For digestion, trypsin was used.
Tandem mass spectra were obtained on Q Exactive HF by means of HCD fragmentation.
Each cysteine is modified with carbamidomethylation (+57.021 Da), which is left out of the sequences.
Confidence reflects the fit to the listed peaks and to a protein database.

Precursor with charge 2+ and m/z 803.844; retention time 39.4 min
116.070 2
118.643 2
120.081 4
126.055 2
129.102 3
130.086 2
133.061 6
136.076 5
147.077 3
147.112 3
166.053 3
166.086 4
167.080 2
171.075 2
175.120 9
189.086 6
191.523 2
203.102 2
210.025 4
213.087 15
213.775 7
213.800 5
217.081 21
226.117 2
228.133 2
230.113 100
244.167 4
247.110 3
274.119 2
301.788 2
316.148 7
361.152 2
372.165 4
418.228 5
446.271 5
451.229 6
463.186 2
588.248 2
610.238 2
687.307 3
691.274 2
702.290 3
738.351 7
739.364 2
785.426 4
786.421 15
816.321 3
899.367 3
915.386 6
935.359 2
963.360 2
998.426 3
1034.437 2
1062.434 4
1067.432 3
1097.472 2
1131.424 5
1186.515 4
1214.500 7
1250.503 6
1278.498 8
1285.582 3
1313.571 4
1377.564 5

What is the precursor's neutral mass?
1605.673 Da; that is (m/z − 1.00728) times 2.

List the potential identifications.
1. SEVM[+15.9949]NNSESHFVPN | 99%

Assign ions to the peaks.
120.081 imm F, 133.061 y1, 189.086 a2, 213.087 y2-NH3, 217.081 b2, 230.113 y2, 247.110 internal VM[+15.9949], 316.148 b3, 361.152 internal VM[+15.9949]N, 372.165 internal SHF, 463.186 b4, 691.274 b6, 1067.432 b10-CH4SO, 1131.424 b10, 1214.500 b11-CH4SO, 1250.503 a11, 1278.498 b11, 1313.571 b12-CH4SO, 1377.564 b12

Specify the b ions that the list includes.
b2, b3, b4, b6, b10, b11 and b12.

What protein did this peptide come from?
Peripherin-2 (Prph2, P15499, Mus musculus), residues 49 to 62.

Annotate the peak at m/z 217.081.
The annotation at m/z 217.081 is b2, which stands for the first 2 residues (SE), charge 1+.

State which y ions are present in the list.
y1 and y2.